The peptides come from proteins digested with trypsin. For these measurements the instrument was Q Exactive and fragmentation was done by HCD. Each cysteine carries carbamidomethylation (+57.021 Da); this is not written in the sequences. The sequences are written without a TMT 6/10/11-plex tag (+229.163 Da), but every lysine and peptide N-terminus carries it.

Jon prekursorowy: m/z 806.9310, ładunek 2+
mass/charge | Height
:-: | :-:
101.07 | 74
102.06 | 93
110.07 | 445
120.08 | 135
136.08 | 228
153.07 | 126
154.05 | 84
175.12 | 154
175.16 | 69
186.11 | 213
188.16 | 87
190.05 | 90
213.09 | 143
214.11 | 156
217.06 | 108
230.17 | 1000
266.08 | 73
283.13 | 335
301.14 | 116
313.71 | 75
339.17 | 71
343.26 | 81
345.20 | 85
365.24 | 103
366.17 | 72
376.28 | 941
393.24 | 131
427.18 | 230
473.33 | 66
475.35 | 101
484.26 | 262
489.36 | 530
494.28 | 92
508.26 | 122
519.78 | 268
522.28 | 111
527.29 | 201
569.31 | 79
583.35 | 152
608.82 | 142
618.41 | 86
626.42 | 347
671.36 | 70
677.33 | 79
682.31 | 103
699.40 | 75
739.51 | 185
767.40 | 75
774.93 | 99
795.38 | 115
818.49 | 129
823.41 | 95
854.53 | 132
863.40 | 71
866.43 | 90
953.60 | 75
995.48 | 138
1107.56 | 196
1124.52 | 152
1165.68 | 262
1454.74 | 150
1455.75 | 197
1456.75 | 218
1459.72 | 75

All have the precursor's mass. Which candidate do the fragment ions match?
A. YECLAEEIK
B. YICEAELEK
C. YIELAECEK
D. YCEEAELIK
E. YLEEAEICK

A

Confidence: 90%
Fragment matches:
376.28  y1
489.36  y2
618.41  y3
818.49  y5
393.24  b1
522.28  b2
682.31  b3
795.38  b4
866.43  b5
995.48  b6
1124.52  b7
365.24  a1
494.28  a2
767.40  a4
102.06  immonium E
136.08  immonium Y
230.17  tag ion